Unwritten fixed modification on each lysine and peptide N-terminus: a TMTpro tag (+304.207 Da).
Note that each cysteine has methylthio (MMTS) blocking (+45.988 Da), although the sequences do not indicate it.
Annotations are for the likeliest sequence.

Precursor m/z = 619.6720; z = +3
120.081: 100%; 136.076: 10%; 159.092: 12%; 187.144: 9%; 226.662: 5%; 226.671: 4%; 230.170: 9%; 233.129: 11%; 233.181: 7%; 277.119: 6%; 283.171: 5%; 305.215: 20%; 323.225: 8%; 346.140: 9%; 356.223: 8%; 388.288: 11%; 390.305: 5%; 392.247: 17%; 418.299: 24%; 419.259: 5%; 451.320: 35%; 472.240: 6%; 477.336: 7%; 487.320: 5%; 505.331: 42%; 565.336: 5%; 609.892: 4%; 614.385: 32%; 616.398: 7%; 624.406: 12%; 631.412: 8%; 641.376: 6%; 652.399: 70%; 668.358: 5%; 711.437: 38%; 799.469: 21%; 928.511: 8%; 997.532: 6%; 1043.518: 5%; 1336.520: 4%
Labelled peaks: immonium F = 120.081; b3 = 652.399; b2 = 505.331; y3 = 711.437; y1 = 451.320; y2 = 614.385; b4 = 799.469; whole tag = 305.215; b1 = 392.247; a3 = 624.406; immonium Y = 136.076; y3++ = 356.223; b5 = 928.511; a2 = 477.336; b6-H2O = 997.532; internal-FE = 277.119; b2-H2O = 487.320
Interpretation: SIFFESMPYK, probability 0.99
Chemical formula: C76[13C]14H135N13[15N]4O22S | Precursor mass error: -5.3 ppm | Matched intensity: 71% | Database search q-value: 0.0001 | Measured neutral mass: 1855.994 Da | Termini: one end was not made by the enzyme

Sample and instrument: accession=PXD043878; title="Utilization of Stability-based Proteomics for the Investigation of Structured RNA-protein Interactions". Species of origin: Homo sapiens. Sample details: strain: LNCaP; material: nuclear lysate. Peptides were generated by digestion with trypsin. Peptides were fragmented with HCD and the spectra were recorded on Orbitrap Exploris 480.